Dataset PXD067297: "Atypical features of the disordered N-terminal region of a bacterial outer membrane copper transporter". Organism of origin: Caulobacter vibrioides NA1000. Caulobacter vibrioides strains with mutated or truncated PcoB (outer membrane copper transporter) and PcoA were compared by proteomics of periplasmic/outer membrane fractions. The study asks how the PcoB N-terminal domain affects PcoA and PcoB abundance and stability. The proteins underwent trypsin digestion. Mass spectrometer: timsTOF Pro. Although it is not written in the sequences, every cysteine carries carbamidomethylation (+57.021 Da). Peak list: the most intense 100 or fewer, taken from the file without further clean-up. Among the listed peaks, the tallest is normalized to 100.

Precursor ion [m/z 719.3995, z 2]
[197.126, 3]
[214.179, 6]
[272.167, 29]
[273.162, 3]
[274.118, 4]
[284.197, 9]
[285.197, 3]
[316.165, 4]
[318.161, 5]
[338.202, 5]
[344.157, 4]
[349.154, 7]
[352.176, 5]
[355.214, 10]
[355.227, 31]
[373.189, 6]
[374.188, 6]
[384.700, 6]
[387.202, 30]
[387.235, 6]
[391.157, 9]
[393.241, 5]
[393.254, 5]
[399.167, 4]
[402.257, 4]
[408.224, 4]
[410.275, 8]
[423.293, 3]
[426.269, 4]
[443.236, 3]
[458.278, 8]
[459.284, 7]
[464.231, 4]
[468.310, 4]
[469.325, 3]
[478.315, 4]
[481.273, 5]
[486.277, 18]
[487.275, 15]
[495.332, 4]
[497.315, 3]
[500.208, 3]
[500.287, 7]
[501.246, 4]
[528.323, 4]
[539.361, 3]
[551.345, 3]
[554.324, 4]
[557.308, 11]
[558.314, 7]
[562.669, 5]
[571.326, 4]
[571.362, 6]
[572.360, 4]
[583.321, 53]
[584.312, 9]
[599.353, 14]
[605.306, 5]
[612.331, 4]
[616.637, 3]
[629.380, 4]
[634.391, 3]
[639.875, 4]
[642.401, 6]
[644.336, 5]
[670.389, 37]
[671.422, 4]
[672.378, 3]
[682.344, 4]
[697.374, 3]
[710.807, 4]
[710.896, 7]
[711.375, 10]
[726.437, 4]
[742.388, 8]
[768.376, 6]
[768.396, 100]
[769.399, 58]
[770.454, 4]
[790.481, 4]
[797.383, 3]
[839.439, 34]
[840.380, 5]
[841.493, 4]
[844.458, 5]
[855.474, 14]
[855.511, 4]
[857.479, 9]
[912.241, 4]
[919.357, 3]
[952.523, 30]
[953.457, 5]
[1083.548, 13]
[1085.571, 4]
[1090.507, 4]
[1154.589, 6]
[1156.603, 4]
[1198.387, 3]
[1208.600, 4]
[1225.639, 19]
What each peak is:
ion	m/z
internal PV	197.13
y(2)	272.17
b(3)	284.20
internal AML	316.17
b(4)	355.23
internal VAAM	373.19
y(7)++	384.70
y(3)	387.20
a(5)	458.28
b(5)	486.28
a(6)	571.36
a(6) 13C	572.36
y(5)	583.32
b(6)	599.35
a(7)	642.40
b(7)	670.39
precursor-NH3++	710.90
y(6)	711.38
y(7)	768.40
y(7) 13C	769.40
y(8)	839.44
b(9)	855.47
b(10)	952.52
y(10)	1083.55
y(11)	1154.59
y(12)-NH3	1208.60
y(12)	1225.64
Leading candidate: IVAAMLAGQPVDPR (99%)
Mods: none | Formula: C63H108N18O18S | Matched intensity: 61% | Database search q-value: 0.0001 | Organism: Caulobacter vibrioides